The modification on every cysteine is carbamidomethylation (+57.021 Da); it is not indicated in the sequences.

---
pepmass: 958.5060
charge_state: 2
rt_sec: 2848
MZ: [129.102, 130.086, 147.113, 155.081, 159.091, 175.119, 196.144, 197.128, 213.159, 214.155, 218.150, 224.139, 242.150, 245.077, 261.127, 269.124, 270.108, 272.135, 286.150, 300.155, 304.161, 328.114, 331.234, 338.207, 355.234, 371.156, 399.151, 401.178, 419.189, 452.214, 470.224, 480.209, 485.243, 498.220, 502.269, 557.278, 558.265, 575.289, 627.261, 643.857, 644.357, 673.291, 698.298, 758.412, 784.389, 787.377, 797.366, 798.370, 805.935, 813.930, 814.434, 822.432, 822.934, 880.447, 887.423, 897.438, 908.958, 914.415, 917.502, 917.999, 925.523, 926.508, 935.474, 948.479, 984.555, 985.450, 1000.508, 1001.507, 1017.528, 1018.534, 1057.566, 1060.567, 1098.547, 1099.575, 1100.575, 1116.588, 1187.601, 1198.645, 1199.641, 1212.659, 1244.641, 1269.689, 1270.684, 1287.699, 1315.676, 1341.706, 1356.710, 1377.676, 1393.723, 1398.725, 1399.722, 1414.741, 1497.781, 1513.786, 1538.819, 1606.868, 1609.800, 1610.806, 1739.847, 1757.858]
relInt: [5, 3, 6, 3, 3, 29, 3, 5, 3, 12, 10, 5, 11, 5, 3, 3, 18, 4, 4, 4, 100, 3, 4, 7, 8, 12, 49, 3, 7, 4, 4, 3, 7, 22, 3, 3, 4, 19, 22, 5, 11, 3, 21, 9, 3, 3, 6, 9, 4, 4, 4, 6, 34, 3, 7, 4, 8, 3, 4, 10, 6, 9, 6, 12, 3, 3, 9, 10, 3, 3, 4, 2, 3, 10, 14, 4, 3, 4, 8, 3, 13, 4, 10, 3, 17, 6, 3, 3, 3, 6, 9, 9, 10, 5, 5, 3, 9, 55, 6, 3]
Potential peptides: {"QLLM[Oxidation]VAGFDRYFQIAK": "high, 90%"}
Calculated monoisotopic mass: 1915.0026 Da
Mass error: -2.7 ppm
Matched intensity: 17%
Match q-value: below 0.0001
Protein's organism: Prevotella intermedia
Observed mass: 1914.997 Da
Peak annotations:
y1-H2O 129.102
y1-NH3 130.086
y1 147.113
a2 214.155
y2 218.150
b2-H2O 224.139
b2 242.150
y3 331.234
b3-NH3 338.207
b3 355.234
b4-NH3 485.243
b4 502.269
b13-H2O++ 784.389
y7 925.523
p-CH4SO++ 926.508
y10 1244.641
y11 1315.676
b12-CH4SO 1393.723
y12 1414.741
y13-CH4SO 1497.781

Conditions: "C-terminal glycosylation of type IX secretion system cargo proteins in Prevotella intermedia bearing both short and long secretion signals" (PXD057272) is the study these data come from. Organism(s): Prevotella intermedia ATCC 25611 = DSM 20706. Experimental condition: strain: ATCC 25611; medium: brain-heart infusion and tryptic soy broth with hemin, vitamin K and cysteine; time: 24 h growth. Protease used: trypsin. Recorded on Orbitrap Fusion Lumos.